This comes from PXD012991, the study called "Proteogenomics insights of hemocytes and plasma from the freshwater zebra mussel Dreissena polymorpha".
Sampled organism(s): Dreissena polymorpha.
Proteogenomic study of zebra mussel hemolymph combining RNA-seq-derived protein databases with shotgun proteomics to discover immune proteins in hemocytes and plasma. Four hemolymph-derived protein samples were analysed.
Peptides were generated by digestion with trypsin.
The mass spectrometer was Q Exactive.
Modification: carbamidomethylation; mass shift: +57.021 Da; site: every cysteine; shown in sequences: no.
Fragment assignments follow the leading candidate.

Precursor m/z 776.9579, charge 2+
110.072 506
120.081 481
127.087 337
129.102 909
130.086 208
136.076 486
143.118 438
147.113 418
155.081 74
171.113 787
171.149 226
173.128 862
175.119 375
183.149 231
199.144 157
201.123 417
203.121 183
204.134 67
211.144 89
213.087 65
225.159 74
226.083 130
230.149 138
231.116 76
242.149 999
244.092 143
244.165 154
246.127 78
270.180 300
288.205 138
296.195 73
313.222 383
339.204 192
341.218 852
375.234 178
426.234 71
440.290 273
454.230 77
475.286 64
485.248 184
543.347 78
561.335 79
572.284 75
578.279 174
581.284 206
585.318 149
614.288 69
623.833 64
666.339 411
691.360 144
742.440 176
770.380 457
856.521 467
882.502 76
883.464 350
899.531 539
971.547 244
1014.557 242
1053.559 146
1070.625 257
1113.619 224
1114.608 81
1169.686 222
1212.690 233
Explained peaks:
y(1): 147.11
y(2): 204.13
y(3): 375.23
y(5): 561.34
y(8): 899.53
y(9): 1014.56
y(10): 1113.62
y(11): 1212.69
b(2): 171.11
b(3): 242.15
b(4): 341.22
b(5): 440.29
y(1)-H2O: 129.10
y(1)-NH3: 130.09
y(8)-NH3: 882.50
a(2): 143.12
a(4): 313.22
int. VAV: 270.18
int. PIQ: 339.20
int. PIQS: 426.23
int. DPIQ: 454.23
Candidate sequences:
1) AVAVVVDPIQSVK[+43.0058]GK (0.90)
PTMs: carbamylation on K13; Chemical formula: C69H121N19O21; Calculated mass: 1551.8984 Da; Explained intensity: 44%; Source protein: MPN domain-containing protein (DPMN_072642, A0A9D4BXN7); Measured neutral mass: 1551.901 Da